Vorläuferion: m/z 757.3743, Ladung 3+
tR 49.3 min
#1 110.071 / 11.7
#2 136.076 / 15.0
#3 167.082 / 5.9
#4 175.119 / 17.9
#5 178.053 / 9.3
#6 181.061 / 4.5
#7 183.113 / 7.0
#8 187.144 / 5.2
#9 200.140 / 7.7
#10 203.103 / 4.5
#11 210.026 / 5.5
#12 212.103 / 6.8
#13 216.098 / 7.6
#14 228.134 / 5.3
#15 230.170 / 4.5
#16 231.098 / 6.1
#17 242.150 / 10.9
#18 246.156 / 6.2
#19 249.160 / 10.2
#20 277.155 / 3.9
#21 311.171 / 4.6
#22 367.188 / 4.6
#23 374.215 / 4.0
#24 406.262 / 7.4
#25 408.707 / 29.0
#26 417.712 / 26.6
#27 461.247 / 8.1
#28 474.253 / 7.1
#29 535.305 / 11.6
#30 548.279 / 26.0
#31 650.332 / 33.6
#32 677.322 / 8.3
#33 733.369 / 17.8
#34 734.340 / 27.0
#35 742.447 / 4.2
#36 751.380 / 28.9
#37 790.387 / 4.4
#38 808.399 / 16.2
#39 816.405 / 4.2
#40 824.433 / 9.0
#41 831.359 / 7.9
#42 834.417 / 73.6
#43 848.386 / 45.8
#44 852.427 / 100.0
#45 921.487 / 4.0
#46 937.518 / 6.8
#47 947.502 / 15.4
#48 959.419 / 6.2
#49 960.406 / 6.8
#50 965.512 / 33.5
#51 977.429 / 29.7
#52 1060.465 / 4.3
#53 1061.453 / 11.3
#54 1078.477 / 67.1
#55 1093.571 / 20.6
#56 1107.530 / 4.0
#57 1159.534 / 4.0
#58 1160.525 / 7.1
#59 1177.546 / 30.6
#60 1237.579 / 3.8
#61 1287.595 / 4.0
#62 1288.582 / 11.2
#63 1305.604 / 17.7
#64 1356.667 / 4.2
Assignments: 175.12 -> y1+ | 200.14 -> int(QV-CO) | 203.10 -> int(TT) | 216.10 -> int(SQ) | 228.13 -> int(QV) | 231.10 -> int(TE) | 242.15 -> int(IQ) | 246.16 -> y2+ | 374.22 -> y3+ | 406.26 -> b1+ | 461.25 -> y4+ | 535.31 -> b2+ | 548.28 -> y5+ | 650.33 -> b3+ | 677.32 -> y6+ | 733.37 -> b4-H2O+ | 734.34 -> y7+ | 751.38 -> b4+ | 824.43 -> a5+ | 831.36 -> y8-NH3+ | 834.42 -> b5-H2O+ | 848.39 -> y8+ | 852.43 -> b5+ | 937.52 -> a6+ | 947.50 -> b6-H2O+ | 959.42 -> y9-H2O+ | 960.41 -> y9-NH3+ | 965.51 -> b6+ | 977.43 -> y9+ | 1060.47 -> y10-H2O+ | 1061.45 -> y10-NH3+ | 1078.48 -> y10+ | 1093.57 -> b7+ | 1159.53 -> y11-H2O+ | 1160.53 -> y11-NH3+ | 1177.55 -> y11+ | 1287.60 -> y12-H2O+ | 1288.58 -> y12-NH3+ | 1305.60 -> y12+
Candidate sequences: {"[+304.2071]-TEDTTIQVTENGESSQAR": "very strong"}
Elemental formula: C85[13C]7H153N25[15N]2O39
Monoisotopic mass: 2269.0995 Da
Error: +0.7 ppm
Bonds covered: 17 of 17
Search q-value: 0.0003
From protein: Uromodulin (Umod, Q91X17)
Order not fixed by the main ion series: none

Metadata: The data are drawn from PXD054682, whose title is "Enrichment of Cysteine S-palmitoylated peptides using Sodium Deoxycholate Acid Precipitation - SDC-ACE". Species in the dataset: Acyrthosiphon pisum and Mus musculus. Experimental condition: material: tissue membrane protein fraction (pooled TMT mix of six tissues); tmt channels: kidney, heart, brain, liver, brown adipose tissue, white adipose tissue (2 replicates each), tissue mixture; extract: SDC-ACE enriched de-palmitoylated peptides; method: TMTpro labelling, high pH RP fractionation, Orbitrap Exploris 480, HCD; fraction: high pH fraction 05. The sample was digested using trypsin. Frag. method: HCD.